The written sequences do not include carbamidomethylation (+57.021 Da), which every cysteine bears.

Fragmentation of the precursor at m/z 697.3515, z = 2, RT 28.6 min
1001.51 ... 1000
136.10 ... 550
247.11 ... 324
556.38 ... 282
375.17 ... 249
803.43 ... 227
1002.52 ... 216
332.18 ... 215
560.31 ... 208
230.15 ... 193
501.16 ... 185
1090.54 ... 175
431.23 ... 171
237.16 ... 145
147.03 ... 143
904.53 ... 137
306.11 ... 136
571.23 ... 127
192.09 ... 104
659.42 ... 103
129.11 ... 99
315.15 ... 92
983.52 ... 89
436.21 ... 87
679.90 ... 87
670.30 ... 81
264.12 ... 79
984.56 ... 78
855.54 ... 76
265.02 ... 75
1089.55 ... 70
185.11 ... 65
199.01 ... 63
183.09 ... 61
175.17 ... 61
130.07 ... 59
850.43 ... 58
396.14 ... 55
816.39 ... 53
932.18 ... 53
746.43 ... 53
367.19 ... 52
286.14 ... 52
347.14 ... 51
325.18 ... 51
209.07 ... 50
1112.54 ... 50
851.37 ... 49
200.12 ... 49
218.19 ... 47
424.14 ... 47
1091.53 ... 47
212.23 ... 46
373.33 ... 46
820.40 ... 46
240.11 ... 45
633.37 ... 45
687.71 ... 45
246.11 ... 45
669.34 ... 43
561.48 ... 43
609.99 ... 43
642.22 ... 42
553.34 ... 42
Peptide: YTQPTGSVEVNAK
Match confidence: 0.99
Mods: none; Calculated monoisotopic mass: 1392.6885 Da; Bond coverage: 10 of 12; Source protein: CalR5 (MSMEI_4353, I7FQ28); Location: 163-175; Organism: Mycolicibacterium smegmatis; Observed mass: 1392.688 Da
Identified fragments:
1001.51  y10
247.11  b2-H2O
556.38  y11-H2O^2
375.17  b3-H2O
803.43  y8
1002.52  y10+i
332.18  y3
560.31  y5
501.16  y10^2
431.23  y4
237.16  a2
147.03  y1
904.53  y9
659.42  y6
129.11  y1-H2O
315.15  y3-NH3
983.52  y10-H2O
816.39  b8-H2O
746.43  y7
1112.54  y11-NH3
218.19  y2
561.48  y5+i

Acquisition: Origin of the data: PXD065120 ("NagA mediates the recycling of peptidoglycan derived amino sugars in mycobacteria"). Sample from Mycolicibacterium smegmatis. Cells grown in 7H9 to OD600 0.8, lysed by lysozyme, bead-beating and sonication; proteins run briefly on SDS-PAGE, in-gel trypsin digestion; nanoLC on Orbitrap Fusion, HCD, label-free. The sample: material: whole cells; medium: Middlebrook 7H9; time: mid-exponential phase (OD600 0.8); genotype: nagA deletion mutant. Protease: trypsin. Which instrument? Orbitrap Fusion. Fragment tolerance: 0.5 m/z.